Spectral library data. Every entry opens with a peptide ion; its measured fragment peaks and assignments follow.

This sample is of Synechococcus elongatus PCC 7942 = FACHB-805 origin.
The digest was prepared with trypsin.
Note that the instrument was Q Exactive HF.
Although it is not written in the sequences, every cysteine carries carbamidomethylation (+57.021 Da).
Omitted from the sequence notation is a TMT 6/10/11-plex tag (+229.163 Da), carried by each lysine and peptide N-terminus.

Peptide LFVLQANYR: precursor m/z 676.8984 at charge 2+
110.07 10
112.09 4 immonium R-NH3
115.09 3
120.08 14 immonium F
136.08 14 immonium Y
143.12 8
158.09 9 y1-NH3
159.09 7
173.15 5
175.12 24 y1
176.16 4
183.15 4
186.15 6
188.16 10
199.11 3
211.14 3
230.17 100 whole tag
242.15 4
248.18 31
273.21 8
301.21 12
315.26 9 a1
321.16 3 y2-NH3
329.24 3
338.18 3 y2
343.25 14 b1
344.25 3
372.24 6
376.28 13
435.20 3 y3-NH3
454.24 4
473.29 3
473.33 8
477.32 4
490.32 13 b2
501.29 10
523.26 3 y4
525.20 3
544.33 6
561.40 3 a3
589.39 15 b3
593.80 8
616.31 42
628.39 3
651.32 3 y5
684.84 4
702.48 8 b4
706.85 23
764.40 4 y6
829.34 3
830.53 4 b5
863.47 3 y7
1009.43 3
1010.54 9 y8
1055.43 11
1123.63 4
1194.67 7
1195.67 12
1197.67 8
1198.67 8
1238.55 3
1254.57 6
1255.57 16
1258.57 12
Match probability: 99%

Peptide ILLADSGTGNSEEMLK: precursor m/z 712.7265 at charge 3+
110.07 11
112.11 10
113.07 7
120.08 28
136.08 22
158.09 9
159.08 11 GT internal
159.09 11
172.07 6 GN internal
175.12 53
183.15 17
197.13 6
199.07 7 SE-H2O internal
199.14 75
202.08 7 NS internal
211.14 8
213.64 6
217.08 11 SE internal
227.14 30
227.63 8
228.10 6
230.17 82 whole tag
248.18 18
284.16 23
285.15 17
304.16 51
315.26 13 a1
331.21 12
340.19 7
343.25 29 b1
349.67 16
376.28 100 y1
391.19 13
411.22 8
414.29 7
432.71 16
441.71 12
454.26 6
456.34 38 b2
464.28 8
477.23 6
489.36 65 y2
531.29 7
569.29 10
569.42 45 b3
599.37 8
620.40 43 y3
640.46 30 b4
701.39 15
731.43 8 y4-H2O
749.44 29 y4
755.49 50 b5
830.44 19
842.52 16 b6
878.49 10 y5
881.53 7 b7-H2O
899.54 18 b7
916.97 9
943.52 8
965.52 9 y6
1000.59 9 b8
1040.57 56
1057.61 7 b9
1198.64 17
Match probability: 99%

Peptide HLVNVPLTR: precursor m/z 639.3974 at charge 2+
110.07 24 immonium H
112.09 7 immonium R-NH3
115.09 5
116.07 6
120.08 6
136.08 40
141.10 4
143.12 6
155.08 4
158.09 11 y1-NH3
158.14 4
159.08 4
167.09 6
169.13 5
173.15 7
175.12 47 y1
175.16 4
176.16 10
183.15 6
186.12 6
186.15 6
188.16 9
199.65 7
211.14 5
212.10 4
214.12 5
222.16 4
228.13 4
229.17 4
230.17 100 whole tag
237.12 4
246.16 4
248.18 42
259.14 7 y2-NH3
299.68 5
327.20 4 LVN internal
330.23 8
339.23 12 a1
347.22 11 b4++
367.23 28 b1
376.28 9
396.75 6 b5++
431.26 6
433.30 4
443.32 5
469.28 13 y4-NH3
480.31 14 b2
486.30 11 y4
524.29 5
526.36 4
554.35 8
579.38 9 b3
630.85 9
693.42 20 b4
699.42 7 y6
755.42 4
764.50 5 a5
792.49 14 b5
798.48 13 y7
911.57 22 y8
1048.63 10
1119.67 11
1120.66 24
1123.68 12
Match probability: 99%